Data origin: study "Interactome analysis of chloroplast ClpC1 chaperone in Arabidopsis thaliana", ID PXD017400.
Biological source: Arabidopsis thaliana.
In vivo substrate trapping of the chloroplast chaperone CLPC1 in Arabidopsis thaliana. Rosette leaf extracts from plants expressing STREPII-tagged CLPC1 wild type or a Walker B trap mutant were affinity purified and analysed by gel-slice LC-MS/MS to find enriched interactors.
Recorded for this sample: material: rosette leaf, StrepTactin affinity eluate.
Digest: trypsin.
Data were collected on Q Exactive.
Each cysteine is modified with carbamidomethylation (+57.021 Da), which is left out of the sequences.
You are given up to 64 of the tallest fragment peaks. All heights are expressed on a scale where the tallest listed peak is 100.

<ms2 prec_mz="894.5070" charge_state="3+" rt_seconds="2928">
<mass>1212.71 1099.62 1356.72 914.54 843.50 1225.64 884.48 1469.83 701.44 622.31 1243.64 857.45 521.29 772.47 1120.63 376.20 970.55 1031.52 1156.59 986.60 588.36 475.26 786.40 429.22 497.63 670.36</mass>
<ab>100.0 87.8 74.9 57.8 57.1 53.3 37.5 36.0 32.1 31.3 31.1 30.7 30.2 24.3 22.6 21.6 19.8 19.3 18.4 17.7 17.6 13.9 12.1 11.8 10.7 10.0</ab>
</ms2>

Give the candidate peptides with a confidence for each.
RVLSGESGAIADSLILNAAAALLVSNR 99%

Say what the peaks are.
1212.71 -> y12; 1099.62 -> y11; 1356.72 -> b14; 914.54 -> y9; 843.50 -> y8; 884.48 -> b18^2; 701.44 -> y6; 622.31 -> b13^2; 1243.64 -> b13; 857.45 -> b9; 521.29 -> b11^2; 772.47 -> y7; 376.20 -> y3; 970.55 -> b10; 1156.59 -> b12; 588.36 -> y5; 475.26 -> y4; 786.40 -> b8; 429.22 -> b9^2

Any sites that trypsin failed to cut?
1 missed: after R1.

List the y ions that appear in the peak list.
y3, y4, y5, y6, y7, y8, y9, y11 and y12.

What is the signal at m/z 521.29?
Identity of m/z 521.29: b11^2 - the first 11 residues (RVLSGESGAIA), charge 2+.

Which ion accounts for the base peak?
Ion y12 is the peak at m/z 1212.71: the last 12 residues (LNAAAALLVSNR), charge 1+.